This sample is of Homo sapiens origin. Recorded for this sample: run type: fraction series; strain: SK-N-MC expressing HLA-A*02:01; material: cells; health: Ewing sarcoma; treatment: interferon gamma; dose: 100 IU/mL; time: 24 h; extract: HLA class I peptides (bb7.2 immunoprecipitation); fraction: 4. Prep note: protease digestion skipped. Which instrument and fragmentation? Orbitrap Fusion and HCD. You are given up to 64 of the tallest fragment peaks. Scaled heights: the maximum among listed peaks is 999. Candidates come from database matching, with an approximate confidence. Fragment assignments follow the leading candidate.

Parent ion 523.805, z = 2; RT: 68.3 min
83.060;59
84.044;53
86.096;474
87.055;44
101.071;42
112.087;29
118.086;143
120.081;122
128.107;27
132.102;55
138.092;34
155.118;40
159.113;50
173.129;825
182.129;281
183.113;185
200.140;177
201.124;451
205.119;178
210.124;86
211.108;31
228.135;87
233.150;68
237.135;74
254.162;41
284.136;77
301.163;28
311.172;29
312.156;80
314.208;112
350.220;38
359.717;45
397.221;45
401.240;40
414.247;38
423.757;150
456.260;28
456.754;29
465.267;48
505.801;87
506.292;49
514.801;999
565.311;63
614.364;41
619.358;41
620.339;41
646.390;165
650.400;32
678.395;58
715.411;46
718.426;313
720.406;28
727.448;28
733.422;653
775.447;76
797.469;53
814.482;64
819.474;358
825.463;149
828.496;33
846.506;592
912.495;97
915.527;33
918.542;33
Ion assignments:
514.80 → p-H2O^2
86.10 → imm. L/I
819.47 → y7
718.43 → y6
205.12 → y2
200.14 → a2
825.46 → b7-NH3
118.09 → y1
120.08 → imm. F
912.50 → b8-NH3
228.14 → b2
210.12 → b2-H2O
312.16 → b3-NH3
565.31 → b5-NH3
678.40 → b6-NH3
84.04 → imm. Q-NH3
465.27 → y4
359.72 → y6^2
101.07 → a1
254.16 → int PR
918.54 → y8
211.11 → b2-NH3
311.17 → b3-H2O
112.09 → imm. R-NH3
456.75 → b8-NH3^2
456.26 → b8-H2O^2
Likeliest peptide: QVTPRLFSV
Posterior probability: 0.99
Alternative assignments: none found
Modified residues: none
Molecular formula: C48H79N13O13
Explained intensity: 44%
Bond coverage: 6 of 8
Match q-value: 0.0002
Protein match: 3'-5' exoribonuclease HELZ2 (HELZ2, Q9BYK8)
Position in protein: 945-953
Organism: Homo sapiens
Residues the ladder does not order: P4-R5, L6-F7
Probably co-isolated: SLLSGRISTL/2 at m/z 523.82, with y1 132.10, b2 201.12, y2 233.15, b3 314.21, b4 401.24, b6 614.36, y6 646.39, b7 727.45, y7 733.42, b8 814.48, y8 846.51, b9 915.53